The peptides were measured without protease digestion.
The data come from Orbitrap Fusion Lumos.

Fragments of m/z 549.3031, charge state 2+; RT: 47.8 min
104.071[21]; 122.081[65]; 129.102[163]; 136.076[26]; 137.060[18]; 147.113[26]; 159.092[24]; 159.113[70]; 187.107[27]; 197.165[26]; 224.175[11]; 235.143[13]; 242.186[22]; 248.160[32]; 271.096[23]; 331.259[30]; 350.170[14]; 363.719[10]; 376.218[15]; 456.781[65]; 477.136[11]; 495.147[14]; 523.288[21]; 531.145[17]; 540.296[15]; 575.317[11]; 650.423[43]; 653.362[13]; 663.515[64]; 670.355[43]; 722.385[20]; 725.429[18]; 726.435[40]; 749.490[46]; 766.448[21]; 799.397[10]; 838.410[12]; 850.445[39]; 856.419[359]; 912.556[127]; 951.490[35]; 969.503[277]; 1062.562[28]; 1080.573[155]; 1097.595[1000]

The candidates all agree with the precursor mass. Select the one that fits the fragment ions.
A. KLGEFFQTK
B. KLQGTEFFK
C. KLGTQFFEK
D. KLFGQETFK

Candidate A. The b and y ion matches total 13 for A, 5 for B, 6 for C and 5 for D.

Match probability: 99%
Peak labels: {"129.102": "y1-H2O", "147.113": "y1", "224.175": "b2-H2O", "242.186": "b2", "248.160": "y2", "376.218": "y3", "523.288": "y4", "540.296": "parent-H2O^2", "575.317": "b5", "670.355": "y5", "722.385": "b6", "799.397": "y6", "838.410": "y7-H2O", "850.445": "b7", "856.419": "y7", "951.490": "b8", "969.503": "y8", "1097.595": "parent"}
Further peaks fit a co-eluting peptide: SVYVYKVLK/2 at m/z 549.83, with b2 187.107, b3 350.170, y5 650.423, y6 749.490, y7 912.556